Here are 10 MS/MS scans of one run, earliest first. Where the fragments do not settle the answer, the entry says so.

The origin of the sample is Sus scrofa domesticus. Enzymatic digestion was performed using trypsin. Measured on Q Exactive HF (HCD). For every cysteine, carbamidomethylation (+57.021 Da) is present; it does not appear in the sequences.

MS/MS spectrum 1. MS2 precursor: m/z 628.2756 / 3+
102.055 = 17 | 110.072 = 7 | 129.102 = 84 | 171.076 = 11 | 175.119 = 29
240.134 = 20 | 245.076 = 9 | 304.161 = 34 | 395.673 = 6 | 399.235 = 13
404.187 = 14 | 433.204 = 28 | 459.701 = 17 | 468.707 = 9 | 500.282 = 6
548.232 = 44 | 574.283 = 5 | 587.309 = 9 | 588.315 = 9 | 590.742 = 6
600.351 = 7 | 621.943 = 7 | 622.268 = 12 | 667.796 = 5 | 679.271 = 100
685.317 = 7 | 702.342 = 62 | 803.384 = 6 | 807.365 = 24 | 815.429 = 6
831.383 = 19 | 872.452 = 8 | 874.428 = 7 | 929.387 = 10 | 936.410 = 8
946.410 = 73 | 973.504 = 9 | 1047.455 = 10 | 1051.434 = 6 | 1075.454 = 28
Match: RLETSDEDEKMDEER with an M+1 precursor (0.99)
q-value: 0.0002; Residues the ladder does not order: R1-E3
Peak annotations: imm(E) (102.06); y1 (175.12); int. DE (245.08); y2 (304.16); y6-17^2+ (395.67); b3 (399.24); y6^2+ (404.19); y3 (433.20); y7-18^2+ (459.70); y7^2+ (468.71); b4 (500.28); y4 (548.23); b5 (587.31); b5 M+1 (588.32); y9^2+ (590.74); precursor-18^3+ (621.94); precursor-17^3+ (622.27); b11^2+ (667.80); y5 (679.27); b6-17 (685.32); b6 (702.34); a7 (803.38); y6 (807.37); b7 (831.38); b8-17 (929.39); y7 (936.41); b8 (946.41); a9 (1047.46); y8 (1051.43); b9 (1075.45)

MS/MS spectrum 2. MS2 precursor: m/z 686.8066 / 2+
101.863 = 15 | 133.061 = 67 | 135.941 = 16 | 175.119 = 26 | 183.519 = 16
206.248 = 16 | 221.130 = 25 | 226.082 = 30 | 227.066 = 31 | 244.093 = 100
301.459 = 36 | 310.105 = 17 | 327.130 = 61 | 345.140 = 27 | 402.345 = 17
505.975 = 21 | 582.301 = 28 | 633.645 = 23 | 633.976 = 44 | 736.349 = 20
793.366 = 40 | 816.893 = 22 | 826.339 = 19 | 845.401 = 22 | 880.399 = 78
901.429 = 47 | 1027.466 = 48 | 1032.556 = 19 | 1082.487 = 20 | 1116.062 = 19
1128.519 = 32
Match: DQTFSGGTSQDTK with an M+1 precursor (0.90)
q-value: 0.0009; Residues the ladder does not order: D1-Q2, G7-K13
Peak annotations: b2-18 (226.08); b2-17 (227.07); b2 (244.09); b3-18 (327.13); b3 (345.14); y7 (736.35); y8 (793.37); y9 (880.40); y10 (1027.47); y11 (1128.52)

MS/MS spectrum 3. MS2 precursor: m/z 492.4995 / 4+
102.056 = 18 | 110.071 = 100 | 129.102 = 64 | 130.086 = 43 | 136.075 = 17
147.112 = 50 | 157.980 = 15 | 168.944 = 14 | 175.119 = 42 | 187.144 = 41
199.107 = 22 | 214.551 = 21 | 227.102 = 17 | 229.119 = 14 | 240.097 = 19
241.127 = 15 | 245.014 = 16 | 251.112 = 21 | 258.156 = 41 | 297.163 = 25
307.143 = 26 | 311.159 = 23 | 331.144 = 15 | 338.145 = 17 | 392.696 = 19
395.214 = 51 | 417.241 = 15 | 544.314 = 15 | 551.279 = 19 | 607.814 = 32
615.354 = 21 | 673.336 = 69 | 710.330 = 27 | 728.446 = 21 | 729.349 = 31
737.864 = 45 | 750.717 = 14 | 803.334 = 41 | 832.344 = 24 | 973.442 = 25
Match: TRHPEMLLRPESCPSR with an M+1 precursor (0.90)
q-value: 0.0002; Residues the ladder does not order: T1-R2, L8-S15
Peak annotations: imm(E) (102.06); imm(H) (110.07); y1 (175.12); int. PE-28 (199.11); int. PE (227.10); b2-17 (241.13); y4-18^2+ (251.11); b2 (258.16); b5^2+ (311.16); b3 (395.21); y9^2+ (551.28); y10^2+ (607.81); y11^2+ (673.34); y12-17^2+ (729.35); y12^2+ (737.86)

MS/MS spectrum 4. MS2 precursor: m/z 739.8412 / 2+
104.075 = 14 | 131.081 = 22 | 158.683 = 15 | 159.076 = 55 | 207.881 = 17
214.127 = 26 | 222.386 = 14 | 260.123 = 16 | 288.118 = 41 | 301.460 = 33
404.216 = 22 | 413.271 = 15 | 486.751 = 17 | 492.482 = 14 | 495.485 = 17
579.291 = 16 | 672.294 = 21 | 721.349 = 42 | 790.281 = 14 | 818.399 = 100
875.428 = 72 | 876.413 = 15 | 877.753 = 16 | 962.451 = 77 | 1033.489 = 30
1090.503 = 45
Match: TGETGASGPP[+15.9949]GFAGEK (0.70)
Peak annotations: a2 (131.08); b2 (159.08); a3 (260.12); b3 (288.12); y4 (404.22); y7 (721.35); y8 (818.40); y9 (875.43); y10 (962.45); y11 (1033.49); y12 (1090.50)

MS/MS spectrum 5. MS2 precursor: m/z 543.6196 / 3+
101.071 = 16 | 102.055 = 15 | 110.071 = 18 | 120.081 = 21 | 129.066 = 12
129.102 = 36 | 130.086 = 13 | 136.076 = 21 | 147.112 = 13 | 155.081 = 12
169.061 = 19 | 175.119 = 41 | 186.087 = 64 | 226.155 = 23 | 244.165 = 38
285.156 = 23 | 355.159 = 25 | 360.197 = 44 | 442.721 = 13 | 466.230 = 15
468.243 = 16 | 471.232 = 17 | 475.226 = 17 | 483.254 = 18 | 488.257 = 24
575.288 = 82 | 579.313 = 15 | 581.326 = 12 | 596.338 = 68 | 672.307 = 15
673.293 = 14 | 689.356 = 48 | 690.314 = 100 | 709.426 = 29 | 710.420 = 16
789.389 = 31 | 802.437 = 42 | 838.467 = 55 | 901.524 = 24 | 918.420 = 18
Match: KPEQLLEVDSQANR with an M+2 precursor (0.99)
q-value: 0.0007; Residues the ladder does not order: K1-P2, E3-Q4, A12-N13
Peak annotations: imm(Q) (101.07); imm(E) (102.06); y1 (175.12); int. AN (186.09); b2 (226.16); int. PEQ (355.16); y3 (360.20); b4-17 (466.23); int. PEQL (468.24); y4-17 (471.23); b4 (483.25); y4 (488.26); y5 (575.29); b5-17 (579.31); int. PEQLL (581.33); b5 (596.34); y6-18 (672.31); y6-17 (673.29); y6 (690.31); b6 (709.43); y7 (789.39); b7 (838.47); y8 (918.42)

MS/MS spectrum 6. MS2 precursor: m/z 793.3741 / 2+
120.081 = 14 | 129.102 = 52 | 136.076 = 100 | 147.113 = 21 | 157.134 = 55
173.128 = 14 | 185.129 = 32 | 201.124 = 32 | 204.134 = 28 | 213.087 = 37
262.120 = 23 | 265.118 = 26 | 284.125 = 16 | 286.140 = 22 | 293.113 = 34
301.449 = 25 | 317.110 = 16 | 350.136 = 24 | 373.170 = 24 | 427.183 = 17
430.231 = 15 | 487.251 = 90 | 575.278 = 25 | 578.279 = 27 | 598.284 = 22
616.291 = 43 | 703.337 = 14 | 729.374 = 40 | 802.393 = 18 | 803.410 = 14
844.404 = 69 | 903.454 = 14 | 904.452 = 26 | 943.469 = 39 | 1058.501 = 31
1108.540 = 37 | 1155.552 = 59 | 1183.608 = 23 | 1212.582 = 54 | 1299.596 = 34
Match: GDISGPDVDIEGPEGK with an M+1 precursor (0.99)
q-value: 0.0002; Residues the ladder does not order: G1-I3, P13-E14
Peak annotations: y1-18 (129.10); y1 (147.11); int. IS-28 (173.13); int. IS (201.12); y2 (204.13); int. PD (213.09); int. EGP (284.13); b3 (286.14); b4 (373.17); int. PDVD (427.18); y4 (430.23); y5 (487.25); y11^2+ (578.28); y6-18 (598.28); y6 (616.29); y7 (729.37); y8 (844.40); y9 (943.47); y10 (1058.50); y11 (1155.55); y12 (1212.58); y13 (1299.60)

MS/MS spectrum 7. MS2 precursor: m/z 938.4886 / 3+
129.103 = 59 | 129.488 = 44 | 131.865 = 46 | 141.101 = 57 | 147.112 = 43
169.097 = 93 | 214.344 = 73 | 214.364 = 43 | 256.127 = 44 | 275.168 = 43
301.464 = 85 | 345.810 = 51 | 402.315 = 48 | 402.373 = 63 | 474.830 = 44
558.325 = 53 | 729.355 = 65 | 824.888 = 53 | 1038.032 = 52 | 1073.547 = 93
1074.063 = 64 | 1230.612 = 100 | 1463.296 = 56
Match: LAPASNLASQRPVSSTAINFDNPSVQK with an M+1 precursor (0.55)
Peak annotations: y1-18 (129.10); y1 (147.11); int. PAS (256.13); y2 (275.17); y5 (558.33); y19^2+ (1038.03); y20^2+ (1073.55); y23^2+ (1230.61)

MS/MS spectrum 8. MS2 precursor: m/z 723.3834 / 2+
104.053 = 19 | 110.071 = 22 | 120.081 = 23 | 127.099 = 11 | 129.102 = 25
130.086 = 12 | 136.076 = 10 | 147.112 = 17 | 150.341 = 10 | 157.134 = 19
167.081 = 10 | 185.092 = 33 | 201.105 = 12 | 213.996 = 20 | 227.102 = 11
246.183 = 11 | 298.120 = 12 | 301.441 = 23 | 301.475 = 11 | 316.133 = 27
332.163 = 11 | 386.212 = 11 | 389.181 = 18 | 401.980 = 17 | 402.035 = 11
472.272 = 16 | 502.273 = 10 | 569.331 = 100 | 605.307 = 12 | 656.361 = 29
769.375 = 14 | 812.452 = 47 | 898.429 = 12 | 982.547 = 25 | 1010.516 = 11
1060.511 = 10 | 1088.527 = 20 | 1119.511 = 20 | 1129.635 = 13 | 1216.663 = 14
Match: MPSFGIGVSPPEVK with an M+1 precursor (0.99)
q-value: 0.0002; Residues the ladder does not order: M1-P2, G5-I6, G7-V8, P11-E12
Peak annotations: imm(M) (104.05); imm(F) (120.08); y1-18 (129.10); y1-17 (130.09); y1 (147.11); int. PS-18 (167.08); int. PS (185.09); a2 (201.11); int. PE (227.10); y2 (246.18); b3-18 (298.12); b3 (316.13); int. PSF (332.16); int. PSFG (389.18); y4 (472.27); y5 (569.33); y6 (656.36); y8 (812.45); y10 (982.55); y11 (1129.64); y12 (1216.66)

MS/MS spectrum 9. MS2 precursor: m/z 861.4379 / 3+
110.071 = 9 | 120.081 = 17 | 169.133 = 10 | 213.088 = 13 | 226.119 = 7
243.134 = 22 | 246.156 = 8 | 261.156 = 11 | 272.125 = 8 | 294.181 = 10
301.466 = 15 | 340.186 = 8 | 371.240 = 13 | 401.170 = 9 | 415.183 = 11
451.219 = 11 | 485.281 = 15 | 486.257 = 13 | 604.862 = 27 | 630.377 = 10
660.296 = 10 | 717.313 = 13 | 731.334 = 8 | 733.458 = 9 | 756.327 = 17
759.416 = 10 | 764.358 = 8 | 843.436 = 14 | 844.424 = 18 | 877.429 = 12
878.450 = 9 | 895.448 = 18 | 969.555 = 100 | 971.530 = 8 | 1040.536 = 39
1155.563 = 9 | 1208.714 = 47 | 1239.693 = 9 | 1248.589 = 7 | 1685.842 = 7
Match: EPLEAENIPDSFGNVPLEMKPVR with an M+1 precursor (0.90)
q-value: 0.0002; Residues the ladder does not order: E1-L3, E4-I8, P9-F12, G13-V15, P16-L17, M19-K20, P21-R23
Peak annotations: imm(F) (120.08); b3 (340.19); y3 (371.24); b4-18 (451.22); y8^2+ (485.28); y5 (630.38); y6 (759.42); y15^2+ (843.44); y8 (969.56); y11 (1239.69)

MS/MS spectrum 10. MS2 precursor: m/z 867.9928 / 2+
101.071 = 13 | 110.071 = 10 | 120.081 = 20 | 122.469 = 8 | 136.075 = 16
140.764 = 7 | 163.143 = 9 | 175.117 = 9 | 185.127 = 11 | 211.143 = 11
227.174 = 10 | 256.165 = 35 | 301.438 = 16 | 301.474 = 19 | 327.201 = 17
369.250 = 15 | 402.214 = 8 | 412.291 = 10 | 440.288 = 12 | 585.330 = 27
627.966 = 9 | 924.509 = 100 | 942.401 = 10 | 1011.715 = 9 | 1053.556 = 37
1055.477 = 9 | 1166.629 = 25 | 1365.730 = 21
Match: AALLAQLEPLEPEALR with an M+1 precursor (0.99)
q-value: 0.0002; Residues the ladder does not order: A1-L3, P9-E11, P12-L15
Peak annotations: imm(Q) (101.07); y1 (175.12); int. AL (185.13); int. PL (211.14); int. LL (227.17); b3 (256.17); b4 (369.25); a5 (412.29); b5 (440.29); y5 (585.33); y8 (924.51); y9 (1053.56); y10 (1166.63); y12 (1365.73)